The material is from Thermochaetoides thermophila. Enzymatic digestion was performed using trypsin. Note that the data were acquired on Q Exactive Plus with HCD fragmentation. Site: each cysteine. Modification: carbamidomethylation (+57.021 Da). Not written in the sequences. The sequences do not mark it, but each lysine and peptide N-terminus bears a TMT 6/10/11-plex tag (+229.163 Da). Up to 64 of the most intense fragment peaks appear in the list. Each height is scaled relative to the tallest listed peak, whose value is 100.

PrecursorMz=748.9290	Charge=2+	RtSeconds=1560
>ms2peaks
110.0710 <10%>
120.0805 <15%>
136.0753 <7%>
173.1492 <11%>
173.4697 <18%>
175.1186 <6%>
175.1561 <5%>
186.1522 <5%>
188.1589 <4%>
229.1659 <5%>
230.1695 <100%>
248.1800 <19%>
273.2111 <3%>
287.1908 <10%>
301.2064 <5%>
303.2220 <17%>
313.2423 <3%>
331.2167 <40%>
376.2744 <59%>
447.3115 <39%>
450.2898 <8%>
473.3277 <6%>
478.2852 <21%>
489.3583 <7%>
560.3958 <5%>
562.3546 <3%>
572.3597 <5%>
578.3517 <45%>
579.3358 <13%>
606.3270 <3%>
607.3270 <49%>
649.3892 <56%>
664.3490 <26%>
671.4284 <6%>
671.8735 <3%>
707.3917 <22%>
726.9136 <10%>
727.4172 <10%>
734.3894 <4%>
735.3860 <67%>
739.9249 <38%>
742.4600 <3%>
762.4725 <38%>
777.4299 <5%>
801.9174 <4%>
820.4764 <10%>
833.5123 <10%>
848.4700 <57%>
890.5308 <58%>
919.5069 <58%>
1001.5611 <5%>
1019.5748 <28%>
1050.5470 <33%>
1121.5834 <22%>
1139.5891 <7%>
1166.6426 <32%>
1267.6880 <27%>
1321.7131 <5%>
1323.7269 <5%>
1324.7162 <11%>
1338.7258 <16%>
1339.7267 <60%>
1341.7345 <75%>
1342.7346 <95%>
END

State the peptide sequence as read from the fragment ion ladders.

The precursor has m/z 748.9290 and charge 2+, which gives a neutral mass of 1495.843 Da.

y ladder from the C-terminus, baseline water + proton = 19.018:
y1 376.2744: +357.2566 = K(+229.16)
y2 447.3115: +71.0371 = A
y3 578.3517: +131.0402 = M
y4 649.3892: +71.0375 = A
y5 762.4725: +113.0833 = L/I
y6 833.5123: +71.0398 = A
y7 890.5308: +57.0185 = G
y8 1019.5748: +129.0440 = E
y9 1166.6426: +147.0678 = F
Beyond the last y ion, up to the whole peptide (MH+): 330.21 = T with the terminal +229.16

The b series is read from the N-terminus and starts from a proton (1.007):
b1 331.2167: +330.2094 = T with the terminal +229.16
b2 478.2852: +147.0685 = F
b3 607.3270: +129.0418 = E
b4 664.3490: +57.0220 = G
b5 735.3860: +71.0370 = A
b6 848.4700: +113.0840 = L/I
b7 919.5069: +71.0369 = A
b8 1050.5470: +131.0401 = M
b9 1121.5834: +71.0364 = A
Delta mass, final b ion to full peptide (MH+ minus water): 357.26 = K(+229.16)

TFEGALAMAK is the matched peptide, and its calculated mass is 1495.847 Da. The ladders do not distinguish L from I.

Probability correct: 99%
Annotated peaks:
imm F	120.0805
whole tag	230.1695
a1	303.2220
b1	331.2167
y1	376.2744
y2	447.3115
a2	450.2898
b2	478.2852
y3	578.3517
a3	579.3358
b3	607.3270
y4	649.3892
b4	664.3490
a5	707.3917
b5	735.3860
p-H2O++	739.9249
y5	762.4725
a6	820.4764
y6	833.5123
b6	848.4700
y7	890.5308
b7	919.5069
y8-H2O	1001.5611
y8	1019.5748
b8	1050.5470
b9	1121.5834
y9	1166.6426